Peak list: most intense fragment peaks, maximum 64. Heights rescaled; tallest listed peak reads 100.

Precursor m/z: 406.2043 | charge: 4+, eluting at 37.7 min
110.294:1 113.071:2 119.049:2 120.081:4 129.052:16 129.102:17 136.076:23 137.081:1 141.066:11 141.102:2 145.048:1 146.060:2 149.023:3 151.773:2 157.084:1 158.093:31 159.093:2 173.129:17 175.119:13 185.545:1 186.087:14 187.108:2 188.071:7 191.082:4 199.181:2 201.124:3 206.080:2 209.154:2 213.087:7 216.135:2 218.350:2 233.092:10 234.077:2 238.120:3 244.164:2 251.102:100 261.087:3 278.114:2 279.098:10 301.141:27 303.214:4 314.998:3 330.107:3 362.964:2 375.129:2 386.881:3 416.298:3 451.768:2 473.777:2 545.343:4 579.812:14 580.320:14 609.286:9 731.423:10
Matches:
#1 DYNAPDSKWEIKR | 99%
Chemical formula: C72H108N20O23
Monoisotopic mass: 1620.7896 Da
Matched intensity: 58%
Bond coverage: 8 of 12
Organism: Homo sapiens
Neutral mass: 1620.788 Da
Order not shown by the fragments: D1-Y2, N3-A4, P5-D6, S7-K8
Peak assignments: 136.076 = imm Y; 137.081 = imm Y isotope; 158.093 = y1-NH3+; 159.093 = imm W; 175.119 = y1+; 186.087 = int(NA); 213.087 = int(PD); 216.135 = int(SK); 251.102 = a2+; 261.087 = b2-H2O+; 278.114 = int(YN); 279.098 = b2+; 303.214 = y2+; 375.129 = b3-H2O+; 386.881 = y9+++; 416.298 = y3+; 473.777 = y7++; 545.343 = y4+; 579.812 = y9++; 731.423 = y5+

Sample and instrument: The sample under study is from Homo sapiens. Digestion protease: trypsin. MS/MS fragmentation: HCD.